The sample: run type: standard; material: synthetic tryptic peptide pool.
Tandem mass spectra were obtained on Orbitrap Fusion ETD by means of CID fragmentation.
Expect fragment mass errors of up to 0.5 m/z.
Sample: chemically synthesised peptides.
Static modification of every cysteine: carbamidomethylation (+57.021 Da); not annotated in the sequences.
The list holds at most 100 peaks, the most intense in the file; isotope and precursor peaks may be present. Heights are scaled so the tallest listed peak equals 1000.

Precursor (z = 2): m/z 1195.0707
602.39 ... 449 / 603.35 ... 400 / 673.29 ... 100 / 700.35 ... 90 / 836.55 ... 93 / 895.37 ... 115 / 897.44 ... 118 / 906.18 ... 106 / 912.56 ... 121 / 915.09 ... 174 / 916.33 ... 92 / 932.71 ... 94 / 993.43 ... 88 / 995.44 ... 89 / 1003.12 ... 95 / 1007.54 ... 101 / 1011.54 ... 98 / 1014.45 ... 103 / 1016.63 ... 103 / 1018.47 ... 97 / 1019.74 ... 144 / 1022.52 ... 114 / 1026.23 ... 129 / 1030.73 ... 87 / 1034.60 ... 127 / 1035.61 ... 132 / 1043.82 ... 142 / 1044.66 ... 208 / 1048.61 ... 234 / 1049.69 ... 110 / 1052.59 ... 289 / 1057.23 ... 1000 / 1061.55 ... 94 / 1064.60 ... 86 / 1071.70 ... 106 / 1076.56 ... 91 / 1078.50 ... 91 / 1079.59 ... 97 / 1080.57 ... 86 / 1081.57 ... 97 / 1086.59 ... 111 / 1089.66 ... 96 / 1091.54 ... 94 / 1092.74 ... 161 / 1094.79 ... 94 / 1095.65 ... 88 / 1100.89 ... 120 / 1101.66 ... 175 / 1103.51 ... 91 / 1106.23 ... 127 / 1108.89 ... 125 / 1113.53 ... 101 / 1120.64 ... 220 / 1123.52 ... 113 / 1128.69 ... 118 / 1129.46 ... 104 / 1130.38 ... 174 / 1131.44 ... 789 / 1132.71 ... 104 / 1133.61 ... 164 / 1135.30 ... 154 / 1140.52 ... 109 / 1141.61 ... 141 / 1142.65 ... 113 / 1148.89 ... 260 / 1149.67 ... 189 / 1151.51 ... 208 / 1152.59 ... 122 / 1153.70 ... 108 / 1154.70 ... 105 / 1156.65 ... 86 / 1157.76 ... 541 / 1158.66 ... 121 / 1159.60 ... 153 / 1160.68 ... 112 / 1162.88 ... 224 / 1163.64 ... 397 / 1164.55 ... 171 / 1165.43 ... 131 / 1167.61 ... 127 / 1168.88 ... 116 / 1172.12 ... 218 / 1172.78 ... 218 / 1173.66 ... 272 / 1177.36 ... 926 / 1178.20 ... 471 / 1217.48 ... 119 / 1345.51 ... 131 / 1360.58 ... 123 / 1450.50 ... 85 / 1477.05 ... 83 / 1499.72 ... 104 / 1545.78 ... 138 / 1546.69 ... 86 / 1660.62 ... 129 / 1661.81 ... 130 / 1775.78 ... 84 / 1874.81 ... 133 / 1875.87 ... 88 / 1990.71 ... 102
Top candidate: YIPLYTGHVQSTNADDVDNPLG
Probability: 99%
Chemical formula: C105H157N27O37 | Calculated monoisotopic mass: 2388.1234 Da | Precursor mass error: +1.5 ppm | Matched intensity: 17% | Cleavages seen: 10 of 21 | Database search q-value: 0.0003 | Observed mass: 2388.127 Da | Stretches of unproven order: Y1-I2, P3-V9, N13-A14, D18-L21
Interpreted peaks:
m/z 1057.23: y20++
m/z 1130.38: y11
m/z 1157.76: b21++
m/z 1217.48: y12
m/z 1345.51: y13
m/z 1360.58: b12
m/z 1545.78: b14
m/z 1546.69: b14 isotope
m/z 1660.62: b15
m/z 1661.81: b15 isotope
m/z 1775.78: b16
m/z 1874.81: b17
m/z 1875.87: b17 isotope